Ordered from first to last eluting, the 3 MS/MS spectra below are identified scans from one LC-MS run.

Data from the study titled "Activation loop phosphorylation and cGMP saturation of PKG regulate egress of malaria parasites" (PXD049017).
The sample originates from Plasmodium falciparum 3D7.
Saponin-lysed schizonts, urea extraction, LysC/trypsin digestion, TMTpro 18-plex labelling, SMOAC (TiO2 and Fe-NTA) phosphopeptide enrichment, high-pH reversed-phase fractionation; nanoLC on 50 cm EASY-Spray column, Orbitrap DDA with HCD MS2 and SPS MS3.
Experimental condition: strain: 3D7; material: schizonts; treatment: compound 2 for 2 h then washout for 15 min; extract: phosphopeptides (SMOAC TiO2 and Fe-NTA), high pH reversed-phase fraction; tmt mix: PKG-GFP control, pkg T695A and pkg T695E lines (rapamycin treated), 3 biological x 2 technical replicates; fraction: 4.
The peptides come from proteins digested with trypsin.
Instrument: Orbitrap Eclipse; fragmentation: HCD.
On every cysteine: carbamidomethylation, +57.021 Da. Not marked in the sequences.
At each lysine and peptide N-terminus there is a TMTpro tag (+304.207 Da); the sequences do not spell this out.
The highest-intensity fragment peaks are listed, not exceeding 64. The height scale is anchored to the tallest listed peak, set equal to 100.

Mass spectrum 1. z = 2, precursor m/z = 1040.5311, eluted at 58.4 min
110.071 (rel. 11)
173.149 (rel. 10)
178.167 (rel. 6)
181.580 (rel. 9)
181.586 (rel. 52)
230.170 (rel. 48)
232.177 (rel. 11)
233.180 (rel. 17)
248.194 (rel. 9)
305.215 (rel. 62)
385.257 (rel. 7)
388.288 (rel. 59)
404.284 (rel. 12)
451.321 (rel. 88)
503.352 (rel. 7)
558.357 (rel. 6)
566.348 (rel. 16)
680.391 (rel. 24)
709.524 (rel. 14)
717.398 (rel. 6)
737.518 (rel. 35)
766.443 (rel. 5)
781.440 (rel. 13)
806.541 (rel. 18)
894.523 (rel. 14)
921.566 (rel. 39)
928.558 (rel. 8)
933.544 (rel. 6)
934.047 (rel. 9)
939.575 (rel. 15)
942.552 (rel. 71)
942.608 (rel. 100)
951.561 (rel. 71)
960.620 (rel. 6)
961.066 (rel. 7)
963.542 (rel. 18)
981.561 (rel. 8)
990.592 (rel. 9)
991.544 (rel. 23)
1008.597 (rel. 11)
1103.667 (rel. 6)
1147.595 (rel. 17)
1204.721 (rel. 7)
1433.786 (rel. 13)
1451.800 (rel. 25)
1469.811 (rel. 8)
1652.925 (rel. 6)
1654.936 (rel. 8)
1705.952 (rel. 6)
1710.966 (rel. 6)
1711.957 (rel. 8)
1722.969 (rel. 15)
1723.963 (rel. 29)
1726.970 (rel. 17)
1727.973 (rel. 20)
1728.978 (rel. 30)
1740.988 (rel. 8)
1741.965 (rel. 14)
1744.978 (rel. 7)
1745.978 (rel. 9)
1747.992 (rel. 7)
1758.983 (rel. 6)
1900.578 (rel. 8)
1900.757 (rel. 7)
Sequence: KS[+79.9663]DS[+79.9663]LTNDK (99%)
Elemental formula: C64[13C]21H147N15[15N]6O33P2
Monoisotopic mass: 2079.0472 Da
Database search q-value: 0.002
Protein match: VPS13 domain-containing protein, putative (PF3D7_1346400, C0H5H6)
Observed mass: 2079.048 Da
Order not shown by the fragments: S2-S4
Assigned peaks:
110.071 (rel. 11) [unassigned]
173.149 (rel. 10) [unassigned]
178.167 (rel. 6) [unassigned]
181.580 (rel. 9) [unassigned]
181.586 (rel. 52) [unassigned]
230.170 (rel. 48) [unassigned]
232.177 (rel. 11) [unassigned]
233.180 (rel. 17) [unassigned]
248.194 (rel. 9) [unassigned]
305.215 (rel. 62) [whole tag]
385.257 (rel. 7) [unassigned]
388.288 (rel. 59) [unassigned]
404.284 (rel. 12) [unassigned]
451.321 (rel. 88) [y1]
503.352 (rel. 7) [unassigned]
558.357 (rel. 6) [unassigned]
566.348 (rel. 16) [y2]
680.391 (rel. 24) [y3]
709.524 (rel. 14) [a1]
717.398 (rel. 6) [unassigned]
737.518 (rel. 35) [b1]
766.443 (rel. 5) [unassigned]
781.440 (rel. 13) [y4]
806.541 (rel. 18) [b2-H3PO4]
894.523 (rel. 14) [y5]
921.566 (rel. 39) [b3-H3PO4]
928.558 (rel. 8) [unassigned]
933.544 (rel. 6) [unassigned]
934.047 (rel. 9) [unassigned]
939.575 (rel. 15) [unassigned]
942.552 (rel. 71) [unassigned]
942.608 (rel. 100) [unassigned]
951.561 (rel. 71) [unassigned]
960.620 (rel. 6) [unassigned]
961.066 (rel. 7) [unassigned]
963.542 (rel. 18) [y6-H3PO4]
981.561 (rel. 8) [unassigned]
990.592 (rel. 9) [unassigned]
991.544 (rel. 23) [precursor-H3PO4²⁺]
1008.597 (rel. 11) [unassigned]
1103.667 (rel. 6) [unassigned]
1147.595 (rel. 17) [unassigned]
1204.721 (rel. 7) [unassigned]
1433.786 (rel. 13) [unassigned]
1451.800 (rel. 25) [unassigned]
1469.811 (rel. 8) [unassigned]
1652.925 (rel. 6) [unassigned]
1654.936 (rel. 8) [unassigned]
1705.952 (rel. 6) [unassigned]
1710.966 (rel. 6) [unassigned]
1711.957 (rel. 8) [unassigned]
1722.969 (rel. 15) [unassigned]
1723.963 (rel. 29) [unassigned]
1726.970 (rel. 17) [unassigned]
1727.973 (rel. 20) [unassigned]
1728.978 (rel. 30) [unassigned]
1740.988 (rel. 8) [unassigned]
1741.965 (rel. 14) [unassigned]
1744.978 (rel. 7) [unassigned]
1745.978 (rel. 9) [unassigned]
1747.992 (rel. 7) [unassigned]
1758.983 (rel. 6) [unassigned]
1900.578 (rel. 8) [unassigned]
1900.757 (rel. 7) [unassigned]

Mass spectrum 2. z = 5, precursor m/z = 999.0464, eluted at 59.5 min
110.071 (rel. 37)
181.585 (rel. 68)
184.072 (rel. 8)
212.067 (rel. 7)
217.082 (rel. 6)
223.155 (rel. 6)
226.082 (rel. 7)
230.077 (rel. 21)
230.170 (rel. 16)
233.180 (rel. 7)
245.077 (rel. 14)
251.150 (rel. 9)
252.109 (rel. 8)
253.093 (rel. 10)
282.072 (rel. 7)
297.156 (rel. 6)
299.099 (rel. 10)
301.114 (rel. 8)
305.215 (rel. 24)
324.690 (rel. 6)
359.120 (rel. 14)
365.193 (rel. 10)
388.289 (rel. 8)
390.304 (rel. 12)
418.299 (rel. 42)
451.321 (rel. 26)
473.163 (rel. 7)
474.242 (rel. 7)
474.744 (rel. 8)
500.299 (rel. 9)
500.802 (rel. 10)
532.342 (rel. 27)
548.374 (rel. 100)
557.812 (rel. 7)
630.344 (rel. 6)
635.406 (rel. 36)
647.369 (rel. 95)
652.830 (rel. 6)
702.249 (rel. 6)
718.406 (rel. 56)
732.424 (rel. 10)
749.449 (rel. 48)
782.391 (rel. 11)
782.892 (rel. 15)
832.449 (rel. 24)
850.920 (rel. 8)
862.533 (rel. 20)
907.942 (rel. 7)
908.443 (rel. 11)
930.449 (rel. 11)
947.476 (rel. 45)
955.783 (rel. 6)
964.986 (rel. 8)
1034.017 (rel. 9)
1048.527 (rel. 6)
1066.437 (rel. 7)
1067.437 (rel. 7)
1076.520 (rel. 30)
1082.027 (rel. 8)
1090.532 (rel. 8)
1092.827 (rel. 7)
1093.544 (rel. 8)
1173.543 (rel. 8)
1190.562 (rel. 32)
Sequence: LNDANDENIS[+79.9663]NDENNANDENNVNHINHGYNDDHLNSPK (90%)
Elemental formula: C188[13C]14H307N60[15N]4O82P
Monoisotopic mass: 4990.1909 Da
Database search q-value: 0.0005
Protein match: TOG domain-containing protein (PF3D7_1322200, A0A5K1K9E8)
Observed mass: 4990.196 Da
Order not shown by the fragments: I9-I25, G28-D31
Assigned peaks:
110.071 (rel. 37) [H immonium]
181.585 (rel. 68) [unassigned]
184.072 (rel. 8) [unassigned]
212.067 (rel. 7) [unassigned]
217.082 (rel. 6) [DE-CO internal]
223.155 (rel. 6) [HI-CO internal]
226.082 (rel. 7) [unassigned]
230.077 (rel. 21) [ND internal]
230.170 (rel. 16) [unassigned]
233.180 (rel. 7) [unassigned]
245.077 (rel. 14) [DE internal]
251.150 (rel. 9) [HI internal]
252.109 (rel. 8) [NH internal]
253.093 (rel. 10) [DH internal]
282.072 (rel. 7) [unassigned]
297.156 (rel. 6) [unassigned]
299.099 (rel. 10) [unassigned]
301.114 (rel. 8) [NDA internal]
305.215 (rel. 24) [whole tag]
324.690 (rel. 6) [unassigned]
359.120 (rel. 14) [NDE internal]
365.193 (rel. 10) [NHI internal]
388.289 (rel. 8) [unassigned]
390.304 (rel. 12) [a1]
418.299 (rel. 42) [b1]
451.321 (rel. 26) [y1]
473.163 (rel. 7) [NDEN internal]
474.242 (rel. 7) [unassigned]
474.744 (rel. 8) [unassigned]
500.299 (rel. 9) [y6²⁺]
500.802 (rel. 10) [y6²⁺+i]
532.342 (rel. 27) [b2]
548.374 (rel. 100) [y2]
557.812 (rel. 7) [y7²⁺]
630.344 (rel. 6) [b3-NH3]
635.406 (rel. 36) [y3]
647.369 (rel. 95) [b3]
652.830 (rel. 6) [unassigned]
702.249 (rel. 6) [unassigned]
718.406 (rel. 56) [b4]
732.424 (rel. 10) [y4-NH3]
749.449 (rel. 48) [y4]
782.391 (rel. 11) [y11²⁺]
782.892 (rel. 15) [y11²⁺+i]
832.449 (rel. 24) [b5]
850.920 (rel. 8) [y12²⁺]
862.533 (rel. 20) [y5]
907.942 (rel. 7) [y13²⁺]
908.443 (rel. 11) [y13²⁺+i]
930.449 (rel. 11) [b6-NH3]
947.476 (rel. 45) [b6]
955.783 (rel. 6) [unassigned]
964.986 (rel. 8) [unassigned]
1034.017 (rel. 9) [unassigned]
1048.527 (rel. 6) [a7]
1066.437 (rel. 7) [unassigned]
1067.437 (rel. 7) [unassigned]
1076.520 (rel. 30) [b7]
1082.027 (rel. 8) [unassigned]
1090.532 (rel. 8) [unassigned]
1092.827 (rel. 7) [unassigned]
1093.544 (rel. 8) [unassigned]
1173.543 (rel. 8) [b8-NH3]
1190.562 (rel. 32) [b8]

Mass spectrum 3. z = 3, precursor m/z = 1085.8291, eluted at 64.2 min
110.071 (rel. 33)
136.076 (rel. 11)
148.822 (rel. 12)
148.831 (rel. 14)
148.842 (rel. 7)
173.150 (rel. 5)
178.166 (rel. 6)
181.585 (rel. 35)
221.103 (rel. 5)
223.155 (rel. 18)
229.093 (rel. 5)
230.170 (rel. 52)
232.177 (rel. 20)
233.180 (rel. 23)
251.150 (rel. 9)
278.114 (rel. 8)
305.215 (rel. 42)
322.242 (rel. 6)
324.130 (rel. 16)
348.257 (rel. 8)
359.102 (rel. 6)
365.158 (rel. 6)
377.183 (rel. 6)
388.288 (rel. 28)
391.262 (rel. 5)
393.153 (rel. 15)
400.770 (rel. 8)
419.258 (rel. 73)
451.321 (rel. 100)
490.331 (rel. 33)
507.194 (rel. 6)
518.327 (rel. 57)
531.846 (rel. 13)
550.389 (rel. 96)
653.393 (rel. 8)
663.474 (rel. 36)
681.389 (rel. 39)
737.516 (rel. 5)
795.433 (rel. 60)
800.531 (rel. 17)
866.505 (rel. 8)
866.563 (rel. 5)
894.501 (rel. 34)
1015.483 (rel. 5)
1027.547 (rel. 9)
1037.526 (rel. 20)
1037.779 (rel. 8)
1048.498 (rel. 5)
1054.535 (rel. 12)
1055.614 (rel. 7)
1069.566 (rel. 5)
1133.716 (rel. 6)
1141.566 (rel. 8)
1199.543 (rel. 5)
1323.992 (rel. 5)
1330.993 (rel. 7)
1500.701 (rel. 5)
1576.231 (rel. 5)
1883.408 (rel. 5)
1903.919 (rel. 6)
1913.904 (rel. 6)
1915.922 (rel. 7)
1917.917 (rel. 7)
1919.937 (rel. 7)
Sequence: NVYNVCSENNM[+15.9949]NDNNS[+79.9663]GEHIVK (95%)
Elemental formula: C118[13C]14H210N35[15N]4O50PS2
Monoisotopic mass: 3254.4619 Da
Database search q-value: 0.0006
Protein match: Uncharacterized protein (PF3D7_1345400, A0A5K1K9F6)
Observed mass: 3254.465 Da
Order not shown by the fragments: E8-E18
Assigned peaks:
110.071 (rel. 33) [H immonium]
136.076 (rel. 11) [Y immonium]
148.822 (rel. 12) [unassigned]
148.831 (rel. 14) [unassigned]
148.842 (rel. 7) [unassigned]
173.150 (rel. 5) [unassigned]
178.166 (rel. 6) [unassigned]
181.585 (rel. 35) [unassigned]
221.103 (rel. 5) [unassigned]
223.155 (rel. 18) [HI-CO internal]
229.093 (rel. 5) [NN internal]
230.170 (rel. 52) [unassigned]
232.177 (rel. 20) [unassigned]
233.180 (rel. 23) [unassigned]
251.150 (rel. 9) [HI internal]
278.114 (rel. 8) [YN internal]
305.215 (rel. 42) [whole tag]
322.242 (rel. 6) [unassigned]
324.130 (rel. 16) [GEH internal]
348.257 (rel. 8) [unassigned]
359.102 (rel. 6) [unassigned]
365.158 (rel. 6) [unassigned]
377.183 (rel. 6) [VYN internal]
388.288 (rel. 28) [unassigned]
391.262 (rel. 5) [a1]
393.153 (rel. 15) [unassigned]
400.770 (rel. 8) [y4²⁺]
419.258 (rel. 73) [b1]
451.321 (rel. 100) [y1]
490.331 (rel. 33) [a2]
507.194 (rel. 6) [unassigned]
518.327 (rel. 57) [b2]
531.846 (rel. 13) [unassigned]
550.389 (rel. 96) [y2]
653.393 (rel. 8) [a3]
663.474 (rel. 36) [y3]
681.389 (rel. 39) [b3]
737.516 (rel. 5) [unassigned]
795.433 (rel. 60) [b4]
800.531 (rel. 17) [y4]
866.505 (rel. 8) [a5]
866.563 (rel. 5) [unassigned]
894.501 (rel. 34) [b5]
1015.483 (rel. 5) [unassigned]
1027.547 (rel. 9) [unassigned]
1037.526 (rel. 20) [unassigned]
1037.779 (rel. 8) [unassigned]
1048.498 (rel. 5) [unassigned]
1054.535 (rel. 12) [b6]
1055.614 (rel. 7) [y7-H3PO4]
1069.566 (rel. 5) [unassigned]
1133.716 (rel. 6) [unassigned]
1141.566 (rel. 8) [b7]
1199.543 (rel. 5) [unassigned]
1323.992 (rel. 5) [unassigned]
1330.993 (rel. 7) [unassigned]
1500.701 (rel. 5) [unassigned]
1576.231 (rel. 5) [unassigned]
1883.408 (rel. 5) [unassigned]
1903.919 (rel. 6) [unassigned]
1913.904 (rel. 6) [unassigned]
1915.922 (rel. 7) [unassigned]
1917.917 (rel. 7) [unassigned]
1919.937 (rel. 7) [unassigned]